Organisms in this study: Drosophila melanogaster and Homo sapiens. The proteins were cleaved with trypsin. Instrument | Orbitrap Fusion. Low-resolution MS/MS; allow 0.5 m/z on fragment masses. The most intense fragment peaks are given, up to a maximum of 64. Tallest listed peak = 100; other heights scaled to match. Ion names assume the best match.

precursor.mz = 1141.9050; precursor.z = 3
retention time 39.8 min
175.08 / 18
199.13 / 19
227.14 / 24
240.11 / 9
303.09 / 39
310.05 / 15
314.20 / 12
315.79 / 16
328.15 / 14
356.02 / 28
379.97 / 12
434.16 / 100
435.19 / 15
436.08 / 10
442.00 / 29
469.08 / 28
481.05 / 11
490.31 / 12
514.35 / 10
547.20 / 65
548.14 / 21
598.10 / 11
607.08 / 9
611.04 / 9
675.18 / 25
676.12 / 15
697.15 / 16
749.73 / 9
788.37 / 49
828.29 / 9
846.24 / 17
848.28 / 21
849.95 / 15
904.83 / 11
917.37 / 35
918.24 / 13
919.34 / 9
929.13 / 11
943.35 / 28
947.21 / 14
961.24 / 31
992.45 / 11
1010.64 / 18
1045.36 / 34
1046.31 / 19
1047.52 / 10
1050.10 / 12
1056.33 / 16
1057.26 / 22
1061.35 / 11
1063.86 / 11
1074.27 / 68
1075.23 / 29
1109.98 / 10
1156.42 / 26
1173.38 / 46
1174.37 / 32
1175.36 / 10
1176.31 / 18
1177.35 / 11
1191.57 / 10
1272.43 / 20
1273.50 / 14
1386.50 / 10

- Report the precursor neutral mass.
  The value is 3422.693 Da, the product of (m/z − 1.00728) and 3.

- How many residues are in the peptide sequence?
  The peptide has 29 residues.

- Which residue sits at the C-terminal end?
  Arginine, symbol R.

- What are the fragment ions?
  - y1, 175.08
- y2, 303.09
- y3, 434.16
- y4, 547.20
- y5, 675.18
- y6, 788.37
- y7, 917.37
- y8, 1045.36
- y9, 1173.38
- y10, 1272.43
- b2, 227.14
- b3, 328.15
- b8, 961.24
- b9, 1074.27
- y9-17, 1156.42
- b3-18, 310.05
- b8-18, 943.35
- b9-18, 1056.33
- a2, 199.13
- y3+i, 435.19
- y4+i, 548.14
- y7+i, 918.24
- y8+i, 1046.31
- b9+i, 1075.23
- y9+i, 1174.37
- y10+i, 1273.50

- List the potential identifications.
  1) LLTYDPEEIPESQSSFTTLVQQELQIMQR [99%]

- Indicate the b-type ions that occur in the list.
  b2, b3, b8 and b9.

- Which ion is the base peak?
  m/z 434.16 represents y3, namely the last 3 residues (MQR), charge 1+.

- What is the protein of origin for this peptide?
  Chromatin associated kinesin related protein (KLP38B) (neb, O18390, Drosophila melanogaster), residues 1022 to 1050.